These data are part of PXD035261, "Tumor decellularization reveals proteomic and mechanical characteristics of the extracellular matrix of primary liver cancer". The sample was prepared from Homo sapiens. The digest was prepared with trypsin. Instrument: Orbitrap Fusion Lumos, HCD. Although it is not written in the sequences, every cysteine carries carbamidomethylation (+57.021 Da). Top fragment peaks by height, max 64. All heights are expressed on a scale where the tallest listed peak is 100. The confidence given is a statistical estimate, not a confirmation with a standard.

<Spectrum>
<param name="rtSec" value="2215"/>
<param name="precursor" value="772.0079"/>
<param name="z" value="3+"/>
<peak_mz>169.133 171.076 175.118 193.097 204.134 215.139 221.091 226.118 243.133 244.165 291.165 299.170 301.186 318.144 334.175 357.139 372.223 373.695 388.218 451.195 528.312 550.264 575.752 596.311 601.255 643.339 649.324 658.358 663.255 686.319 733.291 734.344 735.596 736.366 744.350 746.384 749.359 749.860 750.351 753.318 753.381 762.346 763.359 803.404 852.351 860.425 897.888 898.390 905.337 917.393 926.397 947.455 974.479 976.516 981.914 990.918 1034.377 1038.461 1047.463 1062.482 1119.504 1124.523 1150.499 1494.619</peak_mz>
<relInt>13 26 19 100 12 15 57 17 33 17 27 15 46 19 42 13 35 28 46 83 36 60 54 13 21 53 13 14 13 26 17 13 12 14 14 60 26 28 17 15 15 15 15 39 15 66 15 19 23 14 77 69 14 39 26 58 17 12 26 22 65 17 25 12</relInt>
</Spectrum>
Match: GYLEGGKDSCQGDSGGPVVCSGK (prob. 99%)
Modified residues: only the fixed ones
Calculated mass: 2313.0002 Da
Explained intensity: 55%
Protein match: Serine protease 1 (PRSS1, P00760)
Position in protein: 187-209
Residues whose order the peaks leave open: G1-Y2, G6-D8, S9-Q11, P17-V18, G22-K23
Fragment assignments: 193.097 is a2, 451.195 is y4, 926.397 is y19^2+, 947.455 is y10, 860.425 is y9, 1119.504 is y12, 550.264 is y5, 746.384 is y7, 990.918 is y20^2+, 221.091 is b2, 334.175 is b3, 803.404 is y8, 243.133 is internal LE, 373.695 is y7^2+, 291.165 is y3, 1047.463 is y21^2+, 981.914 is y20-18^2+, 1062.482 is y11, 898.390 is y18^2+ iso1, 897.888 is y18^2+, 215.139 is internal LE-28, 917.393 is y19-18^2+, 1038.461 is y21-18^2+, 1494.619 is y15, 204.134 is y2